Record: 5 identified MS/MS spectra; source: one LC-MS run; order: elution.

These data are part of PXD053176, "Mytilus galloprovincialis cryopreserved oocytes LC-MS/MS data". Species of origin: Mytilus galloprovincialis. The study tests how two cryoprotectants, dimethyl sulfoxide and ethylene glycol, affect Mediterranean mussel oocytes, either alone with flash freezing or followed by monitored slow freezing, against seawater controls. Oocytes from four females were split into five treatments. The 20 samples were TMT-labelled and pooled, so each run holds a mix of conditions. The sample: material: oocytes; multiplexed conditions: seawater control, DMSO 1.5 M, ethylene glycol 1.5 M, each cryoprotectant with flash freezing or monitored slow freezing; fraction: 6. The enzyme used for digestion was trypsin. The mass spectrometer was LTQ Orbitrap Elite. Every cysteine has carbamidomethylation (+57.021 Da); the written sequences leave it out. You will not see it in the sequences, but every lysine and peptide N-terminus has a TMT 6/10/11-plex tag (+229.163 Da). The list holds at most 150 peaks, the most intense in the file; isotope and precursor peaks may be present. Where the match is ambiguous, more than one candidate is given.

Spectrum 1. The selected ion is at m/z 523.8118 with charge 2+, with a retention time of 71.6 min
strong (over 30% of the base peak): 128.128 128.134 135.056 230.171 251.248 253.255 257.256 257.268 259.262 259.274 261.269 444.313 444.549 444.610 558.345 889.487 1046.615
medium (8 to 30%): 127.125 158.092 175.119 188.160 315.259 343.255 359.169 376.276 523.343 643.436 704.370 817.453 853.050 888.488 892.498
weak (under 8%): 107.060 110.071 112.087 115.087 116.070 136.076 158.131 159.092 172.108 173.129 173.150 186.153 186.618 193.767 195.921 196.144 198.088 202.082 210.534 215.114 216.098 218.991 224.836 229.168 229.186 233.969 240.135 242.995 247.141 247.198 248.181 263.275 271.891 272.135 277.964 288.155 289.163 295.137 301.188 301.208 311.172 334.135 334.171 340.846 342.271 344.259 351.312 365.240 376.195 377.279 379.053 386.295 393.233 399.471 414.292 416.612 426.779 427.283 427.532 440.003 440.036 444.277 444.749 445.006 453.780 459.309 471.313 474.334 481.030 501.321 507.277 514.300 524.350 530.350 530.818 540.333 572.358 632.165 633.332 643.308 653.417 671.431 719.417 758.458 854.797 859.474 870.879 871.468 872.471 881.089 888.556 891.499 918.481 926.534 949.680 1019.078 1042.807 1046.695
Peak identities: 175.119 is y1 +R; 289.163 is y3 +GG; 376.195 is y4 +S; 633.332 is y7 +GSI; 704.370 is y8 +A; 343.255 is b1 +L; 414.292 is b2 +A; 471.313 is b3 +G; 558.345 is b4 +S; 671.431 is b5 +I; 758.458 is b6 +S; 158.092 is y1-NH3; 215.114 is y2-NH3; 272.135 is y3-NH3; 359.169 is y4-NH3; 540.333 is b4-H2O; 653.417 is b5-H2O; 315.259 is a1; 386.295 is a2; 530.350 is a4; 643.436 is a5; 1046.615 is parent; 112.087 is R-NH3 immonium; 230.171 is whole tag; 127.125 is reporter ion; 128.128 is reporter ion; 128.134 is reporter ion; 344.259 is b1 13C
Match: LAGSISGGR
Match probability: 90%
Chemical formula: C41[13C]4H80N13[15N]O14
Order taken from the database: none

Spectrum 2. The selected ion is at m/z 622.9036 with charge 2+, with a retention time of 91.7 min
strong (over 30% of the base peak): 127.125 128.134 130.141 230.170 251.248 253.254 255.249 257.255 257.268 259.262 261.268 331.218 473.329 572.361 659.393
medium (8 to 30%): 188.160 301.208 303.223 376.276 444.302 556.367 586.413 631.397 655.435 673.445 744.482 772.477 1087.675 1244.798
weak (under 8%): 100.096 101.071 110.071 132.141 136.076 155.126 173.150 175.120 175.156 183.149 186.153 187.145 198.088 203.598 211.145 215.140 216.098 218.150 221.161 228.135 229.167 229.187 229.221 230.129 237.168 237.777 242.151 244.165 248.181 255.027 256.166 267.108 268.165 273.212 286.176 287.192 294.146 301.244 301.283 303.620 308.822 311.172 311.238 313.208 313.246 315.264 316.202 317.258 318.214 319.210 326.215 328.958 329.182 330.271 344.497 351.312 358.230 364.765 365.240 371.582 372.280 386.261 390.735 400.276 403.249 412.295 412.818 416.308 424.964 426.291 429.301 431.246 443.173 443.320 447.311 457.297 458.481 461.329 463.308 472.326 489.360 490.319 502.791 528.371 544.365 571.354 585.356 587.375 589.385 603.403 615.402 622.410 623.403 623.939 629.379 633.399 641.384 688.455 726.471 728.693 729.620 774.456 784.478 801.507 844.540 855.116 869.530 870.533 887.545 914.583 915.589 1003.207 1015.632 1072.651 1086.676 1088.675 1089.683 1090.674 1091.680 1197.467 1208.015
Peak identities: 376.276 is y1 +K; 473.329 is y2 +P; 586.413 is y3 +L; 673.445 is y4 +S; 801.507 is y5 +Q; 914.583 is y6 +I; 331.218 is b1 +T; 444.302 is b2 +I; 572.361 is b3 +Q; 659.393 is b4 +S; 772.477 is b5 +L; 869.530 is b6 +P; 655.435 is y4-H2O; 784.478 is y5-NH3; 426.291 is b2-H2O; 641.384 is b4-H2O; 303.223 is a1; 416.308 is a2; 544.365 is a3; 631.397 is a4; 744.482 is a5; 1244.798 is parent; 311.172 is internal IQS-H2O; 329.182 is internal IQS; 101.071 is Q immonium; 230.170 is whole tag; 127.125 is reporter ion; 128.134 is reporter ion; 130.141 is reporter ion; 870.533 is b6 13C; 915.589 is y6 13C
Match: TIQSLPK
Match probability: 98%
Chemical formula: C51[13C]8H103N11[15N]2O15
Order taken from the database: none

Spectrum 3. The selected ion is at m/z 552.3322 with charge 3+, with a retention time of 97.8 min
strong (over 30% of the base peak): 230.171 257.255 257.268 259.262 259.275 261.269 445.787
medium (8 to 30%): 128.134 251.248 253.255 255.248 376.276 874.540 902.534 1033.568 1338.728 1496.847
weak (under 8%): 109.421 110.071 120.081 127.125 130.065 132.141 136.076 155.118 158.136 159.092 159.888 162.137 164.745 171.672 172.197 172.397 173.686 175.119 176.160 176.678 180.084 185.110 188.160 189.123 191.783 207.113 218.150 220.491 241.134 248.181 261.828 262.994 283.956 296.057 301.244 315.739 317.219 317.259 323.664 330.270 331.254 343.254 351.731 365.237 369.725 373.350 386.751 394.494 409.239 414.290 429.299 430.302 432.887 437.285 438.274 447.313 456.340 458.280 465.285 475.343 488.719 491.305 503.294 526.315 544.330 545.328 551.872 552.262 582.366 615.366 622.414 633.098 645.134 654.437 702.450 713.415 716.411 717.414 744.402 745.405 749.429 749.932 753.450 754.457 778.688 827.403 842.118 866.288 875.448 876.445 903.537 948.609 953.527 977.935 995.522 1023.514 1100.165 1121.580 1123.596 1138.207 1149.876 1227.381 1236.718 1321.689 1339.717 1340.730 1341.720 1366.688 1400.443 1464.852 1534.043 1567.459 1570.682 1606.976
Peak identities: 376.276 is y1 +K; 475.343 is y2 +V; 622.414 is y3 +F; 753.450 is y4 +M; 953.527 is y6 +AE; 702.450 is b2 +KD; 351.731 is b2^2+; 902.534 is b4 +AE; 1033.568 is b5 +M; 874.540 is a4; 120.081 is F immonium; 230.171 is whole tag; 127.125 is reporter ion; 128.134 is reporter ion; 754.457 is y4 13C; 903.537 is b4 13C
Match: KDAEMFVK
Match probability: 90%
Chemical formula: C67[13C]12H130N13[15N]3O19S
Order taken from the database: K1-D2, A3-E4

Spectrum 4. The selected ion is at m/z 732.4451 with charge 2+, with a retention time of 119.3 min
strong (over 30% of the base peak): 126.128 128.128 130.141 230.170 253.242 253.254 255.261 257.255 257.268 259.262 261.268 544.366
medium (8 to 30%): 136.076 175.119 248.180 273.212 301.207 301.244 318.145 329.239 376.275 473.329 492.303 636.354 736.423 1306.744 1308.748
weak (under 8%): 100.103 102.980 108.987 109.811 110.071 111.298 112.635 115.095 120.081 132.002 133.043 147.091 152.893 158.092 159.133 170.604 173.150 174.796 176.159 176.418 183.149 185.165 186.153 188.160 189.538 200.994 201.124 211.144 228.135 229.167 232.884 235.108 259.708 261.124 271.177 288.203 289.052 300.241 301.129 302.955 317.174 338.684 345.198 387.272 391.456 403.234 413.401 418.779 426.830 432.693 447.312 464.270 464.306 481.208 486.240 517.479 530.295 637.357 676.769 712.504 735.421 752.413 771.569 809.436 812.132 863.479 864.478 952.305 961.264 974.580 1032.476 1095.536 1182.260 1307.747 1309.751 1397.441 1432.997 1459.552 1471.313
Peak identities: 175.119 is y1 +R; 288.203 is y2 +I; 387.272 is y3 +V; 301.207 is b1 +A; 464.270 is b2 +Y; 636.354 is b4 +AT; 735.421 is b5 +V; 863.479 is b6 +Q; 158.092 is y1-NH3; 271.177 is y2-NH3; 492.303 is y9-NH3^2+; 273.212 is a1; 136.076 is Y immonium; 230.170 is whole tag; 126.128 is reporter ion; 128.128 is reporter ion; 130.141 is reporter ion; 637.357 is b4 13C; 864.478 is b6 13C
Match: AYATVQITVIR
Match probability: 90%
Chemical formula: C64[13C]4H115N16[15N]O18
Order taken from the database: A3-T4, I7-T8

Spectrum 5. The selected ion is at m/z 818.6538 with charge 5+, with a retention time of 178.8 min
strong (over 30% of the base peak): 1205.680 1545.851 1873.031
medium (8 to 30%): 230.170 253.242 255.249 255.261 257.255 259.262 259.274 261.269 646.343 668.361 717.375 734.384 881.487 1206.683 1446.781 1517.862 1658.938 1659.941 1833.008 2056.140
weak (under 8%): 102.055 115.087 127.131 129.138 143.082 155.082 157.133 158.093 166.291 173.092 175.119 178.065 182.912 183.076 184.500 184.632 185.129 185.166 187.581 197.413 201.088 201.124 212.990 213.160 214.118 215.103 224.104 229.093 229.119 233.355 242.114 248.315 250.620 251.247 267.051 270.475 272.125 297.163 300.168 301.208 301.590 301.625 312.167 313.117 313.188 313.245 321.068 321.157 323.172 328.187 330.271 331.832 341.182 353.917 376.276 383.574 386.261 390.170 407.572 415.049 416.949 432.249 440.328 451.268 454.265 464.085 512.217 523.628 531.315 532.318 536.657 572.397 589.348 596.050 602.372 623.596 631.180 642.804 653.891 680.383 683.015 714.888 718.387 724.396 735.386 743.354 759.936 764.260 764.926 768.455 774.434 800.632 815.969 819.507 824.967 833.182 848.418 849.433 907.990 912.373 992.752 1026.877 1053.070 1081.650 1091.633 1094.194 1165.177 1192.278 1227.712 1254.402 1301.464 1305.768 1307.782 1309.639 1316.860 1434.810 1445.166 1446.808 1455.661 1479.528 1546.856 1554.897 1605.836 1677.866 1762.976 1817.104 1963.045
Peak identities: 175.119 is y1 +R; 451.268 is y3 +LY; 734.384 is y6 +PGE; 1091.633 is y7 +K; 1305.768 is y9 +TI; 1434.810 is y10 +E; 881.487 is y14^2+; 1833.008 is y15 +A; 301.208 is b1 +A; 432.249 is b2 +M; 531.315 is b3 +V; 646.343 is b4 +D; 717.375 is b5 +A; 848.418 is b6 +M; 1205.680 is b7 +K; 680.383 is b9^2+ +PG; 1446.781 is b10 +S; 1545.851 is b11 +V; 1658.938 is b12 +I; 1873.031 is b14 +VD; 158.093 is y1-NH3; 321.157 is y2-NH3; 907.990 is y15-H2O^2+; 714.888 is b10-H2O^2+; 764.926 is b11-NH3^2+; 1517.862 is a11; 115.087 is internal AA-CO; 143.082 is internal AA; 155.082 is internal PG; 157.133 is internal LA-CO; 173.092 is internal AE-CO; 183.076 is internal AE-H2O; 185.129 is internal LA; 185.166 is internal VI-CO; 201.088 is internal AE; 201.124 is internal DL-CO; 213.160 is internal VI; 214.118 is internal NV; 215.103 is internal VD; 224.104 is internal PGS-H2O; 229.093 is internal GGN; 229.119 is internal DL; 242.114 is internal PGS; 272.125 is internal AAE; 328.187 is internal IVD; 341.182 is internal PGSV; 454.265 is internal PGSVI; 572.397 is internal TIK; 102.055 is E immonium; 230.170 is whole tag; 127.131 is reporter ion; 129.138 is reporter ion; 532.318 is b3 13C; 735.386 is y6 13C; 1206.683 is b7 13C; 1546.856 is b11 13C; 1659.941 is b12 13C
Match: AMVDAMKPGSVIVDLAAEAGGNVETIKPGELYR
Match probability: 99%
Chemical formula: C172[13C]12H305N42[15N]3O54S2
Order taken from the database: P8-G9, V13-D14, L15-E18, G20-V23, T25-I26, P28-E30, L31-Y32